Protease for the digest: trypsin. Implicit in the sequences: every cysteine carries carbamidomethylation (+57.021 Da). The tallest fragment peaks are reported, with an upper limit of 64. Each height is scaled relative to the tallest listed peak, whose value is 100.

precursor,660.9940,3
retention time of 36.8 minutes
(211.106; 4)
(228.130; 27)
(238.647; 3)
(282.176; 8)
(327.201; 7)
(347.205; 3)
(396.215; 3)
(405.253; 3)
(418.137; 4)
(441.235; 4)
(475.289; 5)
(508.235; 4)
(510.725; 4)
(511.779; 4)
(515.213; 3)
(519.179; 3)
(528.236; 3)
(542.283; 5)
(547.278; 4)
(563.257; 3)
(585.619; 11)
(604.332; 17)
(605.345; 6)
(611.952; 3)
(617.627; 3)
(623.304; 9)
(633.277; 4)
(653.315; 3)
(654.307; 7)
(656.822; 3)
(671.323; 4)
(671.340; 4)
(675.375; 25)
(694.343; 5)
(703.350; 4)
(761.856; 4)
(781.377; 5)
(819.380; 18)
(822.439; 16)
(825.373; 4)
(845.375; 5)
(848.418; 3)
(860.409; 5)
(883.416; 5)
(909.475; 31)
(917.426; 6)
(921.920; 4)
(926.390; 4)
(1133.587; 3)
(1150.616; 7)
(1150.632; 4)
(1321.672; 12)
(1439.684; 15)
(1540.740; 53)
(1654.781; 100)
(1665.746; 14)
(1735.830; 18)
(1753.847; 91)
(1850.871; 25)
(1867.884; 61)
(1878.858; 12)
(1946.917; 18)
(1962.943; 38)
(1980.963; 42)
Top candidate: no reliable match
Neutral mass: 1979.960 Da